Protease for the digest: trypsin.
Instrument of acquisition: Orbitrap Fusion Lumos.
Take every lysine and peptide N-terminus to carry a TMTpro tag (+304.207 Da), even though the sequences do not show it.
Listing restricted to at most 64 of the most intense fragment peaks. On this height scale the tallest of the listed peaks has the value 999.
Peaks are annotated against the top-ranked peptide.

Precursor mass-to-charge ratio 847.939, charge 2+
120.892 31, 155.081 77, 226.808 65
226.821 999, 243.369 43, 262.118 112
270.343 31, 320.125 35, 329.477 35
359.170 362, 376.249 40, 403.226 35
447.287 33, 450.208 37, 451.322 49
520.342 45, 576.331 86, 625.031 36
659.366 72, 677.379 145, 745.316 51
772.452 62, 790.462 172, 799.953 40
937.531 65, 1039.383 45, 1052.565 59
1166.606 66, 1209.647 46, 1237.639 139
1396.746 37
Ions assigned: 155.081 is int PG, 262.118 is y2, 320.125 is int FN[Deamidated]G, 359.170 is y3, 376.249 is b1, 447.287 is b2, 576.331 is b3, 659.366 is b4-H2O, 677.379 is b4, 772.452 is b5-H2O, 790.462 is b5, 937.531 is b6, 1052.565 is b7, 1166.606 is b9, 1209.647 is a10, 1237.639 is b10
Peptide: AAETIFN[Deamidated]GGAVPGW
Chance of being right: 0.99
Lower-ranked matches: none in contention
Modified residues: deamidation on N7 | Chemical formula: C72[13C]7H116N16[15N]2O23 | Bond coverage: 11 of 13 | Neutral mass: 1693.863 Da | Order not fixed by the main ion series: G13-W14